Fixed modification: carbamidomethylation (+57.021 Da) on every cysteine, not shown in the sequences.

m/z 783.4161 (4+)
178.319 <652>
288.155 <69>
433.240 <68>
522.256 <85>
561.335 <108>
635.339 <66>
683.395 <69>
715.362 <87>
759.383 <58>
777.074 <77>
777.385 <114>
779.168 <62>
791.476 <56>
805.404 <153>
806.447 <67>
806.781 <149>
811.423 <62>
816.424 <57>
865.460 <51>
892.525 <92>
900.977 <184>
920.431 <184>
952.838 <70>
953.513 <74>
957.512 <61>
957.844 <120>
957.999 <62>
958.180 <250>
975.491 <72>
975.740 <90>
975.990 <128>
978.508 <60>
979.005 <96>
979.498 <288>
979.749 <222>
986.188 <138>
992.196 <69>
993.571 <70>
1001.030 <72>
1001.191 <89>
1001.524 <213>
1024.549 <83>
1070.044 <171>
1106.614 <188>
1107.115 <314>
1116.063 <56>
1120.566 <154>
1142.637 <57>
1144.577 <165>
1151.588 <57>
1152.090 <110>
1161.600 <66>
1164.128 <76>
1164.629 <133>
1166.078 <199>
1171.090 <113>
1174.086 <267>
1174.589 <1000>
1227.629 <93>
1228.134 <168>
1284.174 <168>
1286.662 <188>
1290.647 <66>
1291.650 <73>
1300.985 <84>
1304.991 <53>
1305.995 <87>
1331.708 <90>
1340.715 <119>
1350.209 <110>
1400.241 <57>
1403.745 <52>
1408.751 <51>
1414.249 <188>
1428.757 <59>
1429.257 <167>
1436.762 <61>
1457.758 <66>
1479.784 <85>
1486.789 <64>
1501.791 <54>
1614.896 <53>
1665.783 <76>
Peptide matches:
  SATGVKDEDYIAHLLVANSHTTLLLFSSK | 99%
Modifications: none | Molecular formula: C140H224N36O45 | Calculated monoisotopic mass: 3129.6346 Da | Bonds covered: 19 of 28 | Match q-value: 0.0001 | Measured neutral mass: 3129.635 Da
Peak annotations: 433.240 is c(5) | 561.335 is c(6) | 759.383 is c(14) 2+ | 791.476 is z(7) | 805.404 is c(8) | 865.460 is c(16) 2+ | 892.525 is z(8) | 900.977 is c(17) 2+ | 920.431 is c(9) | 957.844 is y(26) 3+ | 957.999 is c(18) 2+ | 958.180 is y(26) 3+ iso1 | 986.188 is z(27) 3+ | 993.571 is z(9) | 1001.191 is c(28) 3+ | 1001.524 is c(28) 3+ iso1 | 1070.044 is c(20) 2+ | 1106.614 is z(20) 2+ | 1107.115 is z(20) 2+ iso1 | 1120.566 is c(21) 2+ | 1164.128 is z(21) 2+ | 1164.629 is z(21) 2+ iso1 | 1171.090 is c(22) 2+ | 1227.629 is c(23) 2+ | 1228.134 is c(23) 2+ iso1 | 1284.174 is c(24) 2+ | 1331.708 is z(12) | 1340.715 is c(25) 2+ | 1350.209 is z(24) 2+ | 1403.745 is z(13)+H | 1414.249 is c(26) 2+ | 1457.758 is c(27) 2+ | 1486.789 is y(27) 2+ | 1614.896 is z(15)

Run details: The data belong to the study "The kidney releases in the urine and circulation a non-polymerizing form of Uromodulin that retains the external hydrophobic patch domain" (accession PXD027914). The sample: organism: Homo sapiens; method: Orbitrap Fusion Lumos, trypsin digest, EThcD. The digesting enzyme was trypsin. Spectra were acquired by EThcD fragmentation.